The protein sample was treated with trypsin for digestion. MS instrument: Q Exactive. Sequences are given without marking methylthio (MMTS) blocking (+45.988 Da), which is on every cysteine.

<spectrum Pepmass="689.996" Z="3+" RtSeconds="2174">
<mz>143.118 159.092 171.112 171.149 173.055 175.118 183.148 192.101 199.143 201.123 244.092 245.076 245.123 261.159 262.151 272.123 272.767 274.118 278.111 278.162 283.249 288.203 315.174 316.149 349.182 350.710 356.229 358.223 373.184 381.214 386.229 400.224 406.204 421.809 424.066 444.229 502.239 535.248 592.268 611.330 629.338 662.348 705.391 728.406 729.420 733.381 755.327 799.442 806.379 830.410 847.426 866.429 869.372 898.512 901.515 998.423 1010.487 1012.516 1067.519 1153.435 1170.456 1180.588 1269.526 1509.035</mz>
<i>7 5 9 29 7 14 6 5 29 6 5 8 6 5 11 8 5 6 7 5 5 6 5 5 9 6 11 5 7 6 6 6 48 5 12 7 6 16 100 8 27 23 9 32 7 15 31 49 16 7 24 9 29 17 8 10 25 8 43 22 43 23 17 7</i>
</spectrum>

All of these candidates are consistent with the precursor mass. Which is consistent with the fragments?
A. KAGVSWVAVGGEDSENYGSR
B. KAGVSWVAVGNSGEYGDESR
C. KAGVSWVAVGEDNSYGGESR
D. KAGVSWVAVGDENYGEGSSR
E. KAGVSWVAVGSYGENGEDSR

D, namely KAGVSWVAVGDENYGEGSSR. Totals of matched b and y ions: 11 for A, 11 for B, 13 for C, 18 for D and 11 for E.

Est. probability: 99%
Peak assignments: 143.12 is int(VA-CO), 159.09 is immonium W, 171.11 is int(VA), 173.06 is int(GD), 175.12 is y1, 244.09 is int(EN), 245.08 is int(DE), 245.12 is y2-NH3, 262.15 is y2, 272.12 is int(VGD), 274.12 is int(SW), 278.11 is int(NY), 315.17 is b6^2, 349.18 is y3, 356.23 is b4, 373.18 is int(VSW), 400.22 is b8^2, 406.20 is y4, 535.25 is y5, 592.27 is y6, 611.33 is b6-H2O, 629.34 is b6, 728.41 is b7, 755.33 is y7, 799.44 is b8, 869.37 is y8, 898.51 is b9, 998.42 is y9, 1153.44 is y11-NH3, 1170.46 is y11, 1269.53 is y12